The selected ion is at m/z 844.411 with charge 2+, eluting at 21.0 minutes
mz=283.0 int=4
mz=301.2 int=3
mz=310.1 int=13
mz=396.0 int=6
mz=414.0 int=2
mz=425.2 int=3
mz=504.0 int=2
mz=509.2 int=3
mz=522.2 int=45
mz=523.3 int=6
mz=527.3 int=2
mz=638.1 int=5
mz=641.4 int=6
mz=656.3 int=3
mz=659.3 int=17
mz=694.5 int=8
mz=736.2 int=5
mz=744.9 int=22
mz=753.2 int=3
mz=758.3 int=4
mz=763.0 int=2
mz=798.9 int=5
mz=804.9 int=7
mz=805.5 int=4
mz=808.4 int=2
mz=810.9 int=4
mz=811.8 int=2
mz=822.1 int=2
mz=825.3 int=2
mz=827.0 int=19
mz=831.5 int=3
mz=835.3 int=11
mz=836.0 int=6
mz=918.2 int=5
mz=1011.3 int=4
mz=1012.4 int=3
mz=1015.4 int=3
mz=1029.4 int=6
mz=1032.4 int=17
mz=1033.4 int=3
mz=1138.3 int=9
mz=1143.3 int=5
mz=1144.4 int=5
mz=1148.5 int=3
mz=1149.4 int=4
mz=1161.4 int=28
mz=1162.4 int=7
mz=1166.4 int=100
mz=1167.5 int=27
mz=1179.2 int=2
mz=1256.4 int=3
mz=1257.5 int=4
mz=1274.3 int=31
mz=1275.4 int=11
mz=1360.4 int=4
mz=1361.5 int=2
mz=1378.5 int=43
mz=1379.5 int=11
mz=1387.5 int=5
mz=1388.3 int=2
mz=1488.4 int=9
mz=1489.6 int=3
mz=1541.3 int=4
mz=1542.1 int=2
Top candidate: AQTIIENC(cam)VHPDYK
Certainty: 99%
Modifications: carbamidomethylation on C8
Molecular formula: C73H114N20O24S
Monoisotopic mass: 1686.8036 Da
Protein match: Succinate CoA transferase (Amuc_0206, B2UMA1)
Protein positions: 440-453
Order not fixed by the main ion series: A1-Q2, Y13-K14
Peaks accounted for: 1166.4 (b10), 522.2 (y4), 1378.5 (b12), 1274.3 (y10), 1161.4 (y9), 1167.5 (b10 iso1), 744.9 (y12++), 1032.4 (y8), 659.3 (y5), 310.1 (y2), 1275.4 (y10 iso1), 835.3 (parent-H2O++), 1379.5 (b12 iso1), 1138.3 (a10), 1488.4 (y12), 1162.4 (y9 iso1), 396.0 (b4-H2O), 1029.4 (b9), 523.3 (y4 iso1), 918.2 (y7), 1387.5 (y11), 1144.4 (y9-NH3), 1143.3 (y9-H2O), 1149.4 (b10-NH3), 1011.3 (b9-H2O), 758.3 (y6), 1360.4 (b12-H2O), 283.0 (b3-H2O), 1257.5 (y10-NH3), 1148.5 (b10-H2O), 1033.4 (y8 iso1), 1489.6 (y12 iso1), 753.2 (b7-NH3), 509.2 (b5-H2O), 656.3 (b6), 1015.4 (y8-NH3), 301.2 (b3), 425.2 (y3), 1256.4 (y10-H2O), 527.3 (b5), 504.0 (y4-H2O), 414.0 (b4)

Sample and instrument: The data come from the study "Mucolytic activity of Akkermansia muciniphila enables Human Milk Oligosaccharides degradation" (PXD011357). Sample organism: Akkermansia muciniphila ATCC BAA-835. Conditions of this sample: strain: Muc T (ATCC BAA-835); material: cells; genotype: wild type; medium: basal medium with 0.5% purified mucin; time: 15 h. The digestion used trypsin. Fragmentation by CID; spectra measured on LTQ Orbitrap. Fragments were measured at unit resolution, so match them within 0.5 m/z.